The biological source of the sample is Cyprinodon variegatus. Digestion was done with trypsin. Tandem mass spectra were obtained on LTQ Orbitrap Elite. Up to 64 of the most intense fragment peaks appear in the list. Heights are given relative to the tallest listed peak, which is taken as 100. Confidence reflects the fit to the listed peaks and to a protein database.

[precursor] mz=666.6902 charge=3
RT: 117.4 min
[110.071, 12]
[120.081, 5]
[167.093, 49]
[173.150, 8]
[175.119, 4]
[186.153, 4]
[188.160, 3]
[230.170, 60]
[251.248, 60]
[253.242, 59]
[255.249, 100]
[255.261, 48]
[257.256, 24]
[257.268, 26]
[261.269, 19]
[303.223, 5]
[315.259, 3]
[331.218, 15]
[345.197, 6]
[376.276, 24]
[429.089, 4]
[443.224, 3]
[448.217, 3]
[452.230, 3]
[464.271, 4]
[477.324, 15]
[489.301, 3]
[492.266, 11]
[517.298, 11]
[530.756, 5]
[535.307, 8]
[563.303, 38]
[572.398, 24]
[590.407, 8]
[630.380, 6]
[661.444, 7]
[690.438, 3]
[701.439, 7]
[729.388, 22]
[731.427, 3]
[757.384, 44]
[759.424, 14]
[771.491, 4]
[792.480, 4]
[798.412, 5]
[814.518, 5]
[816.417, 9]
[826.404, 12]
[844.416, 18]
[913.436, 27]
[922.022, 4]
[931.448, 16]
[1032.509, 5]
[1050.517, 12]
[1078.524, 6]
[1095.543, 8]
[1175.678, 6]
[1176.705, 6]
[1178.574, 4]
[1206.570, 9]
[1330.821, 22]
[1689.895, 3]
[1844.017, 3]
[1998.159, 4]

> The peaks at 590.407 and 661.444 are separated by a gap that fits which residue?
Observed difference: 71.037. Matching residue: alanine (A). Residue mass: 71.037.

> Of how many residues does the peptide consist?
Number of residues: 13.

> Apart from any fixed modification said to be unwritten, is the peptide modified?
Yes. Modification list: a TMT 6/10/11-plex tag on the N-terminus, carbamidomethylation on H4 and a TMT 6/10/11-plex tag on K13.

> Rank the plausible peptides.
- [+229.1629]-DFAH[+57.0215]SSFQMALTK[+229.1629], probability 0.90

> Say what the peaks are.
110.071  imm(H)
120.081  imm(F)
230.170  cleaved tag
345.197  b1
376.276  y1
464.271  a2
477.324  y2
492.266  b2
530.756  b7-H2O++
535.307  a3
563.303  b3
572.398  y3-H2O
590.407  y3
661.444  y4
729.388  a4
757.384  b4
792.480  y5
816.417  a5
826.404  b5-H2O
844.416  b5
913.436  b6-H2O
931.448  b6
1050.517  a7
1078.524  b7
1178.574  a8
1206.570  b8